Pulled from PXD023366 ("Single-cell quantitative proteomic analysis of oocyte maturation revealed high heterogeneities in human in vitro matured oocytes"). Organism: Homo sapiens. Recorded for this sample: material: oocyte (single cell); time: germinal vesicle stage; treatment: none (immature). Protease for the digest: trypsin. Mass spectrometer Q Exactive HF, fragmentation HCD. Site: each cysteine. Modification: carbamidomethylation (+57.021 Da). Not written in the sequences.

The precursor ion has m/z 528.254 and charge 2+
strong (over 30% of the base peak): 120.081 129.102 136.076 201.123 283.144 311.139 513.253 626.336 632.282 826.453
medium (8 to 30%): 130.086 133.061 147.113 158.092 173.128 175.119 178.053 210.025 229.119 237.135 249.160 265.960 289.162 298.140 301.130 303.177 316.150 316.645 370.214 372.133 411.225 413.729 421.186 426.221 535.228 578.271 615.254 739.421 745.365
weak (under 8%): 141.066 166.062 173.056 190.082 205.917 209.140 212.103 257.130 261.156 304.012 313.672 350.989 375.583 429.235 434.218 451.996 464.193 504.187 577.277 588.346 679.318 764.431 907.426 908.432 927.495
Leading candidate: FYLPNCNK
ID confidence: high
Modified residues: only the fixed ones | Calculated mass: 1054.4906 Da | Order taken from the database: none
Assignments: a2 (283.14) | imm Y (136.08) | y5 (632.28) | imm F (120.08) | b2 (311.14) | y1-H2O (129.10) | y6 (745.37) | y1 (147.11) | y1-NH3 (130.09) | y3 (421.19) | int. PNC (372.13) | y4 (535.23) | y5++ (316.65) | y5-NH3 (615.25) | y7 (908.43) | int. PN (212.10) | y2 (261.16)
Further peaks fit a co-eluting peptide: IYYHVVETGSMGAR/3 at m/z 528.26, with y1 (175.12) | y3 (303.18) | y4 (434.22) | b4 (577.28) | y6 (578.27) | y7 (679.32) | y9 (907.43)